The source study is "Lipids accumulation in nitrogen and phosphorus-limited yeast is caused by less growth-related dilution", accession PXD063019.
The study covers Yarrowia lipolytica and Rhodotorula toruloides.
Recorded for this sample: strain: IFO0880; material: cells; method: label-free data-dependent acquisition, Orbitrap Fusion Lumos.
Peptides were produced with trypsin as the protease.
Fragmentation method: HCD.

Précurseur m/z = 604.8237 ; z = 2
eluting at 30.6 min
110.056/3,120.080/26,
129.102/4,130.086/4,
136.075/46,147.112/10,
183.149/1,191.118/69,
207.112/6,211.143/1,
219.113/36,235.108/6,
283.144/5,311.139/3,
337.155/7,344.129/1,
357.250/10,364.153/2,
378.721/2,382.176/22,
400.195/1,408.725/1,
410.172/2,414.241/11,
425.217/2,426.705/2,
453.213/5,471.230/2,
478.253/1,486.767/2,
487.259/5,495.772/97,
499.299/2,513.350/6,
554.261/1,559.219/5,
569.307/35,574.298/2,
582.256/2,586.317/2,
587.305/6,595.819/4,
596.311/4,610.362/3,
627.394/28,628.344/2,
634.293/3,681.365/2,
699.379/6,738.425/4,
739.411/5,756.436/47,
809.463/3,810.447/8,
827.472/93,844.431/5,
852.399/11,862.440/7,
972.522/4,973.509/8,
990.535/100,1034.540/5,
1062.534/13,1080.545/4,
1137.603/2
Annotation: y1 at 147.112 | y3 at 357.250 | y4 at 513.350 | y5 at 627.394 | y6 at 756.436 | y6^2 at 378.721 | y7 at 827.472 | y7^2 at 414.241 | y8 at 990.535 | y8^2 at 495.772 | y9 at 1137.603 | y9^2 at 569.307 | b2 at 219.113 | b3 at 382.176 | b4 at 453.213 | b5 at 582.256 | b7 at 852.399 | b7^2 at 426.705 | b9 at 1062.534 | y1-18 at 129.102 | y1-17 at 130.086 | y5-17 at 610.362 | y6-18 at 738.425 | y6-17 at 739.411 | y7-18 at 809.463 | y7-17 at 810.447 | y8-18 at 972.522 | y8-17 at 973.509 | y8-18^2 at 486.767 | y8-17^2 at 487.259 | a2 at 191.118 | a4 at 425.217 | a5 at 554.261 | a9 at 1034.540 | p-18^2 at 595.819 | p-17^2 at 596.311 | int PL-28 at 183.149 | int YA-28 at 207.112 | int PL at 211.143 | int YA at 235.108 | int FY-28 at 283.144 | int FY at 311.139 | int YAE at 364.153 | int ENR at 400.195 | int AENR at 471.230 | immonium F at 120.080 | immonium Y at 136.075
Suggested sequence: AFYAENRPLK [high, 99%]
PTMs: none | Formula: C56H85N15O15 | Theoretical neutral mass: 1207.6350 Da | Share of listed intensity explained: 93% | Neutral mass: 1207.633 Da | Residues whose order the peaks leave open: P8-L9